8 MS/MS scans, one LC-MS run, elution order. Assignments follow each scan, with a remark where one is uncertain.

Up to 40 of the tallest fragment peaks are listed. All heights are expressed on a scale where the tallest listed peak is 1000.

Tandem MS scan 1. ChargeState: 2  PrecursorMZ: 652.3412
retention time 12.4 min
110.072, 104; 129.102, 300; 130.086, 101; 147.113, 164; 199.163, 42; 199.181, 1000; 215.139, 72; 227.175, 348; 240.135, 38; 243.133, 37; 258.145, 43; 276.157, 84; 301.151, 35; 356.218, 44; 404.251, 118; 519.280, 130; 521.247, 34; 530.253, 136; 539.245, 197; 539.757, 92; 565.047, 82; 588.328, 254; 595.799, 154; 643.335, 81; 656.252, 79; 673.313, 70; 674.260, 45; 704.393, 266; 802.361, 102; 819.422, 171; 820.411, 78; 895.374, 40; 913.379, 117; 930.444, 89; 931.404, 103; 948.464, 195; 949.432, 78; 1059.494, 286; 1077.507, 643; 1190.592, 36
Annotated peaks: 199.181 (a2) | 1077.507 (y9) | 227.175 (b2) | 129.102 (y1-H2O) | 1059.494 (y9-H2O) | 704.393 (y6) | 948.464 (y8) | 819.422 (y7) | 147.113 (y1) | 595.799 (y10 2+) | 530.253 (y9-H2O 2+) | 519.280 (y4) | 404.251 (y3) | 130.086 (y1-NH3) | 276.157 (y2) | 643.335 (precursor-H2O 2+) | 215.139 (int. IE-CO) | 356.218 (b3) | 258.145 (y2-H2O) | 243.133 (int. IE) | 1190.592 (y10) | 301.151 (int. N[+0.9840]GK)
Potential peptides: {"LIEEN[+0.9840]GKDKEK": 0.99}

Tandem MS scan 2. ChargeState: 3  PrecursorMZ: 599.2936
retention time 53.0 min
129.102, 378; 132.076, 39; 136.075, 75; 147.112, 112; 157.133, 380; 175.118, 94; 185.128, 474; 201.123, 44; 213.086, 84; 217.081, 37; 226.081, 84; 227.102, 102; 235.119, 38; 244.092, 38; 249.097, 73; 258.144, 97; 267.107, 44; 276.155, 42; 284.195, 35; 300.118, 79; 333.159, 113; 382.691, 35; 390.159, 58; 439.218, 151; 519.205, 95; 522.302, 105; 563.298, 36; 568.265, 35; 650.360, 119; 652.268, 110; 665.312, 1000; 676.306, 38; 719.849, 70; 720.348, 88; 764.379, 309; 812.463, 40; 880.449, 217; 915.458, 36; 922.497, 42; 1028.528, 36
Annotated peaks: 129.102 (y1-H2O) | 880.449 (y7) | 147.112 (y1) | 258.144 (y2-H2O) | 720.348 (y12 2+ iso1) | 226.081 (b2-H2O) | 719.849 (y12 2+) | 276.155 (y2) | 244.092 (b2)
Potential peptides: {"QDLPDSMKPHEIQEK isolated at M+1": 0.90}

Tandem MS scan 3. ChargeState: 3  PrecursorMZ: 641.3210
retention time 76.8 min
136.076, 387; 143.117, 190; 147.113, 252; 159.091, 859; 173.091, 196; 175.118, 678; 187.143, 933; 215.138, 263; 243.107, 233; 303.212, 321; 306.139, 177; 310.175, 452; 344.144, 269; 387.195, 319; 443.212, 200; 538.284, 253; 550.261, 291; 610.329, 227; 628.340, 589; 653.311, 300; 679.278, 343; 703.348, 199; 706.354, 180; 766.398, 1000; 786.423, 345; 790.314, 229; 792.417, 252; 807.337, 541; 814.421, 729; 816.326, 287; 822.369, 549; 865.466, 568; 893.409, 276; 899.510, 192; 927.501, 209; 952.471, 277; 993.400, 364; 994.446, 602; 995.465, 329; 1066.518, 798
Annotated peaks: 159.091 (immonium W) | 814.421 (b7) | 175.118 (y1) | 994.446 (y9) | 628.340 (b6) | 822.369 (y7) | 136.076 (immonium Y) | 786.423 (a7) | 387.195 (y3) | 550.261 (y4) | 893.409 (y8) | 610.329 (b6-H2O) | 927.501 (b8) | 899.510 (a8)
Potential peptides: {"RAVEATWLTASNAYPDR isolated at M+1": 0.99}

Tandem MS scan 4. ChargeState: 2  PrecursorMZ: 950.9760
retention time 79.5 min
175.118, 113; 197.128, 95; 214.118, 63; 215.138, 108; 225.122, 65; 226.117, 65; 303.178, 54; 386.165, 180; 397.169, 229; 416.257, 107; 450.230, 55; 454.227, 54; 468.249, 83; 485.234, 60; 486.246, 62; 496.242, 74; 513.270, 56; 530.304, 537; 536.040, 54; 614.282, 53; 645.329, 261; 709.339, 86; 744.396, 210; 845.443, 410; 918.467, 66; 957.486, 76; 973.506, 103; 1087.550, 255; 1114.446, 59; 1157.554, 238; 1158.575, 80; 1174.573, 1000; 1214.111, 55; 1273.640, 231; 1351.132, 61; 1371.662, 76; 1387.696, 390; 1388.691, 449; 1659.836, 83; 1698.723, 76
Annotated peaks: 1174.573 (y10) | 530.304 (y4) | 1388.691 (y12 iso1) | 845.443 (y7) | 1387.696 (y12) | 645.329 (y5) | 1087.550 (y9) | 1157.554 (b11) | 1273.640 (y11) | 397.169 (b4-H2O) | 744.396 (y6) | 386.165 (int. N[+0.9840]GVN) | 175.118 (y1) | 215.138 (a2) | 416.257 (y3) | 973.506 (y8) | 709.339 (b7-H2O) | 1371.662 (b13) | 496.242 (b5-H2O) | 225.122 (b2-H2O) | 214.118 (int. VN) | 513.270 (y4-NH3) | 303.178 (y2)
Potential peptides: {"EIN[+0.9840]GVNVSNQTVDNLQR": 0.80, "EINGVNVSNQTVDNLQR isolated at M+1": 0.15}

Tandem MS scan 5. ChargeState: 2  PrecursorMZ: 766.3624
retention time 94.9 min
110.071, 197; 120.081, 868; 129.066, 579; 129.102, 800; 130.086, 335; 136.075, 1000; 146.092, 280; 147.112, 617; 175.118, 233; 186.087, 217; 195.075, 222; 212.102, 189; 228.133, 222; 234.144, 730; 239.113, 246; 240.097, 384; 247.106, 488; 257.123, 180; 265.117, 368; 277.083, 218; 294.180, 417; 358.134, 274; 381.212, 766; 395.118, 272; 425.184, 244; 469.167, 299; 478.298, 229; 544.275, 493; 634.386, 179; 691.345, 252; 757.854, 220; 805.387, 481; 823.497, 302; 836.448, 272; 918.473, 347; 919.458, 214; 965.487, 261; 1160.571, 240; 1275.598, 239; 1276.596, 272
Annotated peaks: 136.075 (immonium Y) | 120.081 (immonium F) | 129.102 (y1-H2O) | 381.212 (y3) | 234.144 (y2) | 147.112 (y1) | 544.275 (y4) | 805.387 (y6) | 240.097 (b2-NH3) | 918.473 (y7) | 130.086 (y1-NH3) | 469.167 (b5-NH3) | 358.134 (int. QN[+0.9840]GG) | 1276.596 (y11 iso1) | 691.345 (y5) | 239.113 (b2-H2O) | 425.184 (int. NFY) | 1160.571 (y10) | 1275.598 (y11) | 228.133 (int. IN) | 757.854 (precursor-NH3 2+) | 186.087 (int. GQ) | 257.123 (b2)
Potential peptides: {"QQN[+0.9840]GGQINFYFSK": 0.99}

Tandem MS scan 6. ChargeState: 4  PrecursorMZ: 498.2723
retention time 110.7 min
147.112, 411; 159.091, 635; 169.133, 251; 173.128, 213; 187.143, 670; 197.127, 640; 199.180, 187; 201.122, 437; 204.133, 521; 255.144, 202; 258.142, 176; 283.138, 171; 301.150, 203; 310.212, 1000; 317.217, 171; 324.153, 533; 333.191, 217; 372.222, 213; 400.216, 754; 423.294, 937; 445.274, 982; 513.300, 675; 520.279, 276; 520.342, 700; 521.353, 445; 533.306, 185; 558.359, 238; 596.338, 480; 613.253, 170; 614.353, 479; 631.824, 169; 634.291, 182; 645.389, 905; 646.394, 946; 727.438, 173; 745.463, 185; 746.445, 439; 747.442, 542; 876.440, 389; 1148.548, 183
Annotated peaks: 400.216 (b4) | 513.300 (b5) | 159.091 (immonium W) | 596.338 (b6-H2O) | 614.353 (b6) | 147.112 (y1) | 876.440 (y6) | 333.191 (y2) | 372.222 (a4) | 301.150 (b3) | 1148.548 (y9) | 634.291 (y4) | 727.438 (b7) | 283.138 (b3-H2O)
Potential peptides: {"KGDVLTLLNSANKDWWK isolated at M+2": 0.99}

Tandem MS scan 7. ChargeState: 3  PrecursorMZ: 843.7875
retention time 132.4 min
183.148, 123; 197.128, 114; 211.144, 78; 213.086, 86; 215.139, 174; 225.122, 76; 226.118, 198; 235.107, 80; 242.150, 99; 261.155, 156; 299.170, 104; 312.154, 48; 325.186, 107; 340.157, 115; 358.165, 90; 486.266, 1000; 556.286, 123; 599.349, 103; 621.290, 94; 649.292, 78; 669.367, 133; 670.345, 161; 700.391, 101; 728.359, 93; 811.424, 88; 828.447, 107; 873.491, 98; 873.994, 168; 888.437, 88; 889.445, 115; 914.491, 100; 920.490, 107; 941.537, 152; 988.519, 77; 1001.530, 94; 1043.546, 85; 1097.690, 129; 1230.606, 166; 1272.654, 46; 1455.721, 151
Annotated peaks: 486.266 (y4) | 226.118 (int. PQ) | 215.139 (int. TI) | 261.155 (y2) | 941.537 (y8) | 669.367 (b6) | 183.148 (int. IP-CO) | 556.286 (b5) | 889.445 (b8) | 340.157 (int. PQN) | 197.128 (int. TI-H2O) | 828.447 (y7) | 299.170 (b3) | 599.349 (y5) | 700.391 (y6) | 242.150 (int. QI) | 811.424 (y7-NH3) | 211.144 (int. IP) | 988.519 (b9)
Potential peptides: {"LGQWAIGYVTAEGQILQTIPQNK isolated at M+1": 0.95}

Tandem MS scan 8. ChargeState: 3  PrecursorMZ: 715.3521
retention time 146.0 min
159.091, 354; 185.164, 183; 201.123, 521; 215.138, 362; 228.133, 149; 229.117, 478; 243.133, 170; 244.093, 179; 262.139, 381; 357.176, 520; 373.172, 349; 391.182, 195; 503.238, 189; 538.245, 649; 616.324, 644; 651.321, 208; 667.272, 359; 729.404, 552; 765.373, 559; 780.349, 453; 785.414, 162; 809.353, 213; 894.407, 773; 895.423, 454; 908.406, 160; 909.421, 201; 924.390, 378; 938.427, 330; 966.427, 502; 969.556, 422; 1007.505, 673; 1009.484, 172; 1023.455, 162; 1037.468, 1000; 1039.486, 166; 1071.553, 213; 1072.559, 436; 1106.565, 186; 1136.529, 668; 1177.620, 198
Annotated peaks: 1037.468 (b9) | 894.407 (y7) | 1007.505 (y8) | 1136.529 (b10) | 538.245 (y4) | 765.373 (y6) | 201.123 (a2) | 357.176 (int. IEN) | 966.427 (b8) | 229.117 (b2) | 780.349 (b7) | 262.139 (y2) | 215.138 (int. IE-CO) | 159.091 (immonium W) | 373.172 (y3-H2O) | 938.427 (a8) | 651.321 (b6) | 1177.620 (y10) | 391.182 (y3) | 1106.565 (y9) | 244.093 (int. EN) | 243.133 (int. IE) | 228.133 (int. NL)
Potential peptides: {"IDVEGHEWAVIENLFEDK isolated at M+1": 0.99}

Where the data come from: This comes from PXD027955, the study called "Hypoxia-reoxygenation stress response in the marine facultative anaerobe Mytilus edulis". In terms of species, the sample is from Mytilus edulis. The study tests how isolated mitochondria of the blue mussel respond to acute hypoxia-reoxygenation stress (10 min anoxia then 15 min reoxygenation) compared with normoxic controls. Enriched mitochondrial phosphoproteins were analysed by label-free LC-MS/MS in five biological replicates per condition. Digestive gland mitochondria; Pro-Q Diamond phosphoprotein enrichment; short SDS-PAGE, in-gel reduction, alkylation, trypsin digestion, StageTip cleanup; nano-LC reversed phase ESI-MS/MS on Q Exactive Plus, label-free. Experimental condition: material: digestive gland mitochondria; extract: phosphoprotein enrichment; treatment: normoxic control. The enzyme used for digestion was trypsin.